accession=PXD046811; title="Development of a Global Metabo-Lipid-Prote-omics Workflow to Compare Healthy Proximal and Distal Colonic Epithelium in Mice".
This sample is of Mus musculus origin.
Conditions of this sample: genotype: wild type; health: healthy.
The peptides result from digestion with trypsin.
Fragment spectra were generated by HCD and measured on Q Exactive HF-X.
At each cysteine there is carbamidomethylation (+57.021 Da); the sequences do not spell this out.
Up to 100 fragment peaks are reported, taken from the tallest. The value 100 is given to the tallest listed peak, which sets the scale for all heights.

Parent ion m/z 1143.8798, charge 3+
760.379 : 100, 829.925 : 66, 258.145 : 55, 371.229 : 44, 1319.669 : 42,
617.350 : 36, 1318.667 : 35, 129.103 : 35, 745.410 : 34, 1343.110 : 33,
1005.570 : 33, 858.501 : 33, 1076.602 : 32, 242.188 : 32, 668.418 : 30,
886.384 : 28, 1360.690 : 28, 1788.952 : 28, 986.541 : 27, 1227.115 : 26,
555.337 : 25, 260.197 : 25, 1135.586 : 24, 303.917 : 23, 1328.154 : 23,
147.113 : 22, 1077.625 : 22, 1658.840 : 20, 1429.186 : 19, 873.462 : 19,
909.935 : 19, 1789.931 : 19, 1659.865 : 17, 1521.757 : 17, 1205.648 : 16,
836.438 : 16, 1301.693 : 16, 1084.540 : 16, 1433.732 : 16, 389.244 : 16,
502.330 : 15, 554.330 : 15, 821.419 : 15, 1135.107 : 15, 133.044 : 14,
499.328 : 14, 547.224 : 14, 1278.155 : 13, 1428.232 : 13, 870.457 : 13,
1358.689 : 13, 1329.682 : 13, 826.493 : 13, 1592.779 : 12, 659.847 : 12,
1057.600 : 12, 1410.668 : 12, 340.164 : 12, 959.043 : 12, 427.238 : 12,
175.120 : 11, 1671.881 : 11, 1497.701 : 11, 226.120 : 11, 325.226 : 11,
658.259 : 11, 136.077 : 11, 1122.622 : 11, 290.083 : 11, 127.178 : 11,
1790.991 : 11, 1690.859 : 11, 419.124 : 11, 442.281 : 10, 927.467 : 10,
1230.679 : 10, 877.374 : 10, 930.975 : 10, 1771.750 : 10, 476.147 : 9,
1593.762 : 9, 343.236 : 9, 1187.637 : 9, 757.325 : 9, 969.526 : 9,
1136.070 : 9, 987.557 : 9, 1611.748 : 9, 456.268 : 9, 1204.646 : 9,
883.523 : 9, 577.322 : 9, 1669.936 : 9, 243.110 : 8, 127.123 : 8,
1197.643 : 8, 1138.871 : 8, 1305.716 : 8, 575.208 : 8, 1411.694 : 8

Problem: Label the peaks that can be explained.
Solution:
mz,ion
129.103,y1-H2O
133.044,Imm-C(cam)
136.077,Imm-Y
147.113,y1
226.120,int PQ
242.188,y2-H2O
243.110,int QN
260.197,y2
325.226,b3
340.164,int PQN
371.229,y3-H2O
389.244,y3
427.238,int PVMV
456.268,b4
502.330,y4
555.337,b5
617.350,y5
668.418,b6
745.410,y6
821.419,y14-NH3++
826.493,b8
829.925,y14++
858.501,y7
877.374,b15-H2O++
886.384,b15++
909.935,y15++
987.557,y8-H2O
1005.570,y8
1076.602,y9
1187.637,y10-H2O
1205.648,y10
1301.693,y11-H2O
1319.669,y11
1343.110,b23++
1410.668,b12
1433.732,y12
1497.701,b13
1611.748,b14
1658.840,y14
1771.750,b15

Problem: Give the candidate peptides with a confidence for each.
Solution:
#1 KPVMVIGTCTCYSNCPQNNEAFLQDLELK (0.90)

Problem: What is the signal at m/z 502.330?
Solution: You are looking at y4 at m/z 502.330, which corresponds to the last 4 residues (LELK), charge 1+.